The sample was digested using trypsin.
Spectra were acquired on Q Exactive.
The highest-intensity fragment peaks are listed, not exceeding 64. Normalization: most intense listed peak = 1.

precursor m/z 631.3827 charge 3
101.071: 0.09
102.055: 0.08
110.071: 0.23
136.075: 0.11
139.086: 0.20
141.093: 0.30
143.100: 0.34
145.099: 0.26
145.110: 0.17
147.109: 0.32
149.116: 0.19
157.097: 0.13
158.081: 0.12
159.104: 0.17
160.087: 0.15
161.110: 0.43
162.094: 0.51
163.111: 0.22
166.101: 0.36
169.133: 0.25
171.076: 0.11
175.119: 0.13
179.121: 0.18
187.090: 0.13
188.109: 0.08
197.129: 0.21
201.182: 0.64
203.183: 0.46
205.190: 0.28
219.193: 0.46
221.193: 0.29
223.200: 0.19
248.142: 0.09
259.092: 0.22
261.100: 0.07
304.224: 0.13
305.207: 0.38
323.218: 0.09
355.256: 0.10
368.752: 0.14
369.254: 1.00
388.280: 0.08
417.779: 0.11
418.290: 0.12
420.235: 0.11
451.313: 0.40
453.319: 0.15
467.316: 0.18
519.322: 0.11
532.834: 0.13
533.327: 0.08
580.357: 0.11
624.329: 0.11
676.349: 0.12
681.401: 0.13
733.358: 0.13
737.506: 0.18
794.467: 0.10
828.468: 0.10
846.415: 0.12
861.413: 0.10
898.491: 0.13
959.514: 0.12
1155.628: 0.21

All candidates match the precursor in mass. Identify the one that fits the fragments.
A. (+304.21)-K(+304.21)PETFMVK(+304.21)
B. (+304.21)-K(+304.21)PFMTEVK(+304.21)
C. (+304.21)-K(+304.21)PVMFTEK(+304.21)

C = (+304.21)-K(+304.21)PVMFTEK(+304.21). Matches (b and y ions) = 6 for A, 5 for B and 11 for C.

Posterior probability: 0.99
Peak identities: 102.055 is imm(E), 305.207 is whole tag, 369.254 is b1++, 417.779 is b2++, 451.313 is y1+, 467.316 is b3++, 532.834 is b4++, 580.357 is y2+, 681.401 is y3+, 737.506 is b1+, 828.468 is y4+, 959.514 is y5+, 1155.628 is y7+